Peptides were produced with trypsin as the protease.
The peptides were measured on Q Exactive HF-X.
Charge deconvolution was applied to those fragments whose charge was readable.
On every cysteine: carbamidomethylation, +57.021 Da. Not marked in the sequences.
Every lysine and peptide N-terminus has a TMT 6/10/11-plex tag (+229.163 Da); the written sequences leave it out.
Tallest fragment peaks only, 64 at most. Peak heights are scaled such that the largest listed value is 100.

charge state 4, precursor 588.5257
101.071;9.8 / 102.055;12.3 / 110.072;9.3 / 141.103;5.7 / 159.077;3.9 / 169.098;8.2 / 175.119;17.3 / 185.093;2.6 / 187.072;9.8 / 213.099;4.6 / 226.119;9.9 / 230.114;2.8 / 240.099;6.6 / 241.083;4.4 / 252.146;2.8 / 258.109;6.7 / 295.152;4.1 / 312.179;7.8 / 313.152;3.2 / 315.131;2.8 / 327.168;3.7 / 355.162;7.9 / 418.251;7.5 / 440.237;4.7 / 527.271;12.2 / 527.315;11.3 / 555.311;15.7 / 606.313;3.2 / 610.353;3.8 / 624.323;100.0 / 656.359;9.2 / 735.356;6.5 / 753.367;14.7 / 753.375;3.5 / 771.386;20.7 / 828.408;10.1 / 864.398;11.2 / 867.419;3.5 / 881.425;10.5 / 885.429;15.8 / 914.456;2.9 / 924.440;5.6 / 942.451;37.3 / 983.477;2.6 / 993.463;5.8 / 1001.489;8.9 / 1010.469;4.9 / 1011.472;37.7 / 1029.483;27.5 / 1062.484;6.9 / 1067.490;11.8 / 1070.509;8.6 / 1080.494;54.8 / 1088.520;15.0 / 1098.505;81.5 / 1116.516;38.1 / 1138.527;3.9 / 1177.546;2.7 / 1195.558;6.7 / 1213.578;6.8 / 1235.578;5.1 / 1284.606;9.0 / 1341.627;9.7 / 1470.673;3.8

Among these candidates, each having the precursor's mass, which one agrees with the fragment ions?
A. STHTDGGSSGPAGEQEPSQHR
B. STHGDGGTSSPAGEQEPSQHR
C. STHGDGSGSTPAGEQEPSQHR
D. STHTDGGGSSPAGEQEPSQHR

Selected: D, STHTDGGGSSPAGEQEPSQHR. The b and y ion matches total 23 for A, 21 for B, 19 for C and 25 for D.

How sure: 99%
Interpreted peaks: 624.323 -> y5; 1098.505 -> b10-18; 1116.516 -> b10; 1011.472 -> b9-18; 942.451 -> b8; 1029.483 -> b9; 771.386 -> b5; 175.119 -> y1; 885.429 -> b7; 555.311 -> b3; 1088.520 -> a10; 753.367 -> y6; 102.055 -> imm. E; 527.271 -> y4; 1067.490 -> y9; 527.315 -> a3; 864.398 -> b16^2; 881.425 -> y7; 828.408 -> b6; 226.119 -> internal-PAG; 101.071 -> imm. Q; 187.072 -> internal-GE; 1341.627 -> b13; 110.072 -> imm. H; 656.359 -> b4; 1284.606 -> b12; 1001.489 -> a9; 169.098 -> internal-PA; 355.162 -> internal-QEP; 312.179 -> y2; 418.251 -> b2; 1213.578 -> b11; 258.109 -> internal-EQ; 1195.558 -> b11-18; 240.099 -> internal-EQ-18; 735.356 -> y6-18; 141.103 -> internal-PA-28; 924.440 -> b8-18; 1235.578 -> y11; 1010.469 -> y8; 440.237 -> y3; 295.152 -> y2-17; 159.077 -> internal-GE-28; 1138.527 -> y10; 1470.673 -> b14; 867.419 -> b7-18; 753.375 -> b5-18; 313.152 -> internal-PSQ; 606.313 -> y5-18; 914.456 -> a8; 230.114 -> internal-EQ-28; 315.131 -> internal-GEQ; 185.093 -> internal-SP